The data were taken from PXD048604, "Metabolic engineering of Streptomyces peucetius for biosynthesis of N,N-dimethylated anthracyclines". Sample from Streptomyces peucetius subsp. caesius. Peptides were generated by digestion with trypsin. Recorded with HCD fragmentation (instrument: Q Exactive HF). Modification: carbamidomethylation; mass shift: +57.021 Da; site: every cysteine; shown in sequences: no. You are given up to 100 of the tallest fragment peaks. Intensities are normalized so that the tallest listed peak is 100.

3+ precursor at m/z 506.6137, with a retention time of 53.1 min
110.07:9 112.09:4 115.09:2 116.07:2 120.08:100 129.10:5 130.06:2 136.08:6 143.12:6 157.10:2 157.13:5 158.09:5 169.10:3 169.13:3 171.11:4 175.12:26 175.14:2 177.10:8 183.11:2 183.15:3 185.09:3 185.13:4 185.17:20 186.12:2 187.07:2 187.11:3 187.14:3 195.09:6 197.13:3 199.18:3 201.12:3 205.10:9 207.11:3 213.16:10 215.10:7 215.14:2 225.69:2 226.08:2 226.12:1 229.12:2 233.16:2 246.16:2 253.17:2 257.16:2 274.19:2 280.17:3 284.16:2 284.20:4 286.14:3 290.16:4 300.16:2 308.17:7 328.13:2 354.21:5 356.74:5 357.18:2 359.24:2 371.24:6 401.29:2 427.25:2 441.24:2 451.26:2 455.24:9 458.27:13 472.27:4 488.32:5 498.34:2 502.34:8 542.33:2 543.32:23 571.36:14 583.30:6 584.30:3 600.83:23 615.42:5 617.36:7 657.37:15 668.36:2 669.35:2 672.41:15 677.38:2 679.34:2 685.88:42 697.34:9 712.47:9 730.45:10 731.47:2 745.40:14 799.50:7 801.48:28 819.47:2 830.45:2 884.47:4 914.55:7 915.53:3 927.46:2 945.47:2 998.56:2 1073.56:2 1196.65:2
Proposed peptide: FGLDAIRPASMLAR
Estimated confidence: confident, 99%
Mods: none | Formula: C67H112N20O18S | Precursor error: +0.6 ppm | Matched intensity: 48% | Backbone bonds with an ion: 9 of 13 | Residues whose order the peaks leave open: A5-I6, P8-M11
Matched peaks: imm(R-NH3) (112.09), imm(F) (120.08), internal GL-CO (143.12), internal AI-CO (157.13), y1-NH3 (158.09), internal PA (169.10), internal GL (171.11), y1 (175.12), a2 (177.10), internal AI (185.13), internal DA (187.07), internal LD-CO (201.12), b2 (205.10), internal LD (229.12), y2 (246.16), internal GLD (286.14), internal LDA (300.16), internal GLDA (357.18), y3 (359.24), y8 2+ (451.26), y4-H2O (472.27), y10 2+ (543.32), y11 2+ (600.83), y12 2+ (657.37), y13 2+ (685.88), y7 (745.40), y8-NH3 (884.47)
Probable second peptide in the scan: VLALETLVR (2+), giving b2 (213.16), y2 (274.19), b3 (284.20), y5 (617.36), y6 (730.45), y7 (801.48)